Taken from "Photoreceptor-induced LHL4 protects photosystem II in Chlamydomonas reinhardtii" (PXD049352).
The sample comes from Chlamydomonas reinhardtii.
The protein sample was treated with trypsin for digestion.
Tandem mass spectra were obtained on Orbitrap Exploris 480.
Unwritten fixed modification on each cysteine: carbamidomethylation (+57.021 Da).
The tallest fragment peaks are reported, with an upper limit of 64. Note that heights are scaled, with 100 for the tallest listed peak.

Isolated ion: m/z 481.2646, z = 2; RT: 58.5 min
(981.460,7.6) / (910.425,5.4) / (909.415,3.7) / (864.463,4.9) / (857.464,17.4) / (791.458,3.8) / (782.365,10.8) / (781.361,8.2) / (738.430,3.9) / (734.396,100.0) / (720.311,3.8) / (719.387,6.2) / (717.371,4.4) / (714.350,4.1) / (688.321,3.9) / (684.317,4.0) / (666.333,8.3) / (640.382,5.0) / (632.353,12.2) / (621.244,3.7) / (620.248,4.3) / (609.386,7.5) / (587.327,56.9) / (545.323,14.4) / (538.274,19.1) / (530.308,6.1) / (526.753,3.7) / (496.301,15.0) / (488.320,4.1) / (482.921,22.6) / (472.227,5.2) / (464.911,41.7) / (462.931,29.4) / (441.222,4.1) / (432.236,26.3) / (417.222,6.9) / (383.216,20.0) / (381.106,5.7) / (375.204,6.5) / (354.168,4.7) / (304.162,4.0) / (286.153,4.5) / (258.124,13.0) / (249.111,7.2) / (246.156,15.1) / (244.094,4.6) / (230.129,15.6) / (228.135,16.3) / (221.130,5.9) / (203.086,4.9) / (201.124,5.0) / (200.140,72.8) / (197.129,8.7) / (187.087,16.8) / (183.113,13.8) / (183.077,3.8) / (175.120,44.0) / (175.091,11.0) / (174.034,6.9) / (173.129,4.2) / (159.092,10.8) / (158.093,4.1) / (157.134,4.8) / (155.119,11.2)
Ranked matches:
1. NLFGLNQR, very likely, 95%
Modified residues: none; Elemental formula: C42H68N14O12; Calculated mass: 960.5141 Da; Mass error: +0.6 ppm; Intensity explained: 39%; Protein match: Bacterial surface antigen (D15) domain-containing protein (CHLRE_09g388097v5, A0A2K3DDY0); Taxon: Chlamydomonas reinhardtii; Residues whose order the peaks leave open: N1-L2, N6-Q7
Peaks accounted for: y6+ at 734.396; a2+ at 200.140; y5+ at 587.327; y1+ at 175.120; b2+ at 228.135; y3+ at 417.222; b3+ at 375.204; y4+ at 530.308; y2-NH3+ at 286.153; y6-NH3+ at 717.371; y1-NH3+ at 158.093
Another precursor seems to contribute: AWMAAQDQPHER/3 at m/z 480.55, with b2+ at 258.124; y2+ at 304.162; y3+ at 441.222; y4+ at 538.274; y5+ at 666.333; y6+ at 781.361; y7+ at 909.415